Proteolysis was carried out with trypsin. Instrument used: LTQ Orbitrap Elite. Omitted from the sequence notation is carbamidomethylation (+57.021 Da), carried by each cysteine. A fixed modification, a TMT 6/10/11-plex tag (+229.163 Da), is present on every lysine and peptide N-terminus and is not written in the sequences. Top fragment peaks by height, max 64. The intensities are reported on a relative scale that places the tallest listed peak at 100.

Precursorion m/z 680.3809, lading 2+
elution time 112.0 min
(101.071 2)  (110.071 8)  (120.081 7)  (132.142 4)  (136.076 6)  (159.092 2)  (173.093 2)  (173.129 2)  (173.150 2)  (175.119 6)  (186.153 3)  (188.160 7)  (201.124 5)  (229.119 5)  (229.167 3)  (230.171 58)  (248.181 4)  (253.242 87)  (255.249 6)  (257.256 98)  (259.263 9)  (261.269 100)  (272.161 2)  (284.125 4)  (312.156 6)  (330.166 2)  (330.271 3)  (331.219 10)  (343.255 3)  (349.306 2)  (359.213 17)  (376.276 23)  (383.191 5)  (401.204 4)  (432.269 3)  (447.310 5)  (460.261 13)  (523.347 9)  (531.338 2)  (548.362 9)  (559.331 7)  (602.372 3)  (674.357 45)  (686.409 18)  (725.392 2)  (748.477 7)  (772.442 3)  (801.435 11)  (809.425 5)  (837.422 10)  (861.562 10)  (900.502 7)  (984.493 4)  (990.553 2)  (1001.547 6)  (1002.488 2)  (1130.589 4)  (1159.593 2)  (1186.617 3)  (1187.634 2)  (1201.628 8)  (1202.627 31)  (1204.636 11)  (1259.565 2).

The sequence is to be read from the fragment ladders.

Precursor: m/z 680.3809; charge: 2+; neutral mass: 1358.747 Da.

y series, reading in from the C-terminus, initial value water plus a proton (19.018):
y1 376.276: +357.258 = K(+229.16)
y2 523.347: +147.071 = F
y3 686.409: +163.062 = Y
y4 801.435: +115.026 = D
y5 900.502: +99.067 = V
y6 1001.547: +101.045 = T
MH+ - last y ion: 358.21 = E with the terminal +229.16

b-ion ladder, read starting at the N-terminus, from a single proton (1.007):
b1 359.213: +358.206 = E with the terminal +229.16
b2 460.261: +101.048 = T
b3 559.331: +99.070 = V
b4 674.357: +115.026 = D
b5 837.422: +163.065 = Y
b6 984.493: +147.071 = F
The last b ion falls 357.25 short of MH+ minus water, which corresponds to K(+229.16)

The matching sequence is ETVDYFK, which has a calculated mass of 1358.749 Da.

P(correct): 99%
Ions assigned:
376.276 → y1+ +K
523.347 → y2+ +F
686.409 → y3+ +Y
801.435 → y4+ +D
900.502 → y5+ +V
1001.547 → y6+ +T
359.213 → b1+ +E
460.261 → b2+ +T
559.331 → b3+ +V
674.357 → b4+ +D
837.422 → b5+ +Y
984.493 → b6+ +F
331.219 → a1+
432.269 → a2+
531.338 → a3+
809.425 → a5+
120.081 → immonium F
136.076 → immonium Y
230.171 → tag ion